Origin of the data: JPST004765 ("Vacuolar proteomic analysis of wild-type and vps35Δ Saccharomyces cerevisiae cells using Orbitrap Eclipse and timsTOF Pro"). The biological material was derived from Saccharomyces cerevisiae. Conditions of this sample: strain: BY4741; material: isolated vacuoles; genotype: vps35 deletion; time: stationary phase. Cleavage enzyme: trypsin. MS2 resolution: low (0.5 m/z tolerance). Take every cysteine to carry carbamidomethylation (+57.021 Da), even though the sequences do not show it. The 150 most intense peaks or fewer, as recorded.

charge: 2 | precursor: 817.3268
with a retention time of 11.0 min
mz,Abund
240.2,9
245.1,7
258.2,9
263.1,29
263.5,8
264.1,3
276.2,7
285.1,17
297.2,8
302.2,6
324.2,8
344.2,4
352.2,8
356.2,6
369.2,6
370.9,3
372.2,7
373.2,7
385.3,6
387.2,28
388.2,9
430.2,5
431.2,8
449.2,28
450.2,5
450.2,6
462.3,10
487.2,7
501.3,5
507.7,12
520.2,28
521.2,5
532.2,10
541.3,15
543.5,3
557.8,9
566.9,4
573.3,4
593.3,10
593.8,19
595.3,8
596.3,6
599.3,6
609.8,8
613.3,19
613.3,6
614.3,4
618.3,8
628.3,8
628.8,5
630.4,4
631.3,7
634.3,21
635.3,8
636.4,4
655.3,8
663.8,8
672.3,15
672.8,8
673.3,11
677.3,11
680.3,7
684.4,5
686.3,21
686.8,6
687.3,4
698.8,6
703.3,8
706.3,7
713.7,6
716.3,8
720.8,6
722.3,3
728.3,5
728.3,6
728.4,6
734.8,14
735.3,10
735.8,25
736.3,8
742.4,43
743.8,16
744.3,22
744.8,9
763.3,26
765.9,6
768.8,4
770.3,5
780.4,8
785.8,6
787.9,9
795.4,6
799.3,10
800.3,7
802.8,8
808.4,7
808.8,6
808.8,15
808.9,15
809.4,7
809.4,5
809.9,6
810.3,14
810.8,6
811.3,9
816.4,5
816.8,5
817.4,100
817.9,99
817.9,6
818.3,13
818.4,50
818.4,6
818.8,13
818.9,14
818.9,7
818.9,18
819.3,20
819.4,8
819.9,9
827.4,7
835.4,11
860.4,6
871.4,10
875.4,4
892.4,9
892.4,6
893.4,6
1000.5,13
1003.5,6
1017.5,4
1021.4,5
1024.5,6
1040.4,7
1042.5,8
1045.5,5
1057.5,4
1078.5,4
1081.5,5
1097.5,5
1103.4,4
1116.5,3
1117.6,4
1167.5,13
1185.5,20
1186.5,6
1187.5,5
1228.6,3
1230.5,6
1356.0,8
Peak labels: 263.1 y2, 449.2 y3, 520.2 y4, 634.3 y5, 763.3 y6, 892.4 y7, 1021.4 y8, 258.2 b2, 387.2 b3, 613.3 b5, 742.4 b6, 871.4 b7, 1000.5 b8, 1185.5 b10, 686.3 b11^2, 245.1 y2-18, 431.2 y3-18, 875.4 y7-17, 1230.5 y10-17, 240.2 b2-18, 369.2 b3-18, 595.3 b5-18, 1097.5 b9-17, 1167.5 b10-18, 743.8 b12^2 or y12-18^2, 808.4 precursor-18^2, 388.2 b3 iso1, 450.2 y3 iso1, 521.2 y4 iso1, 635.3 y5 iso1, 1186.5 b10 iso1
Sequences that fit: {"EKEPEEEENAWDE": "almost certain"}
Modified residues: none | Formula: C68H96N16O31 | Explained intensity: 27% | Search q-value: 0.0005 | Protein's organism: Saccharomyces cerevisiae | Measured neutral mass: 1632.639 Da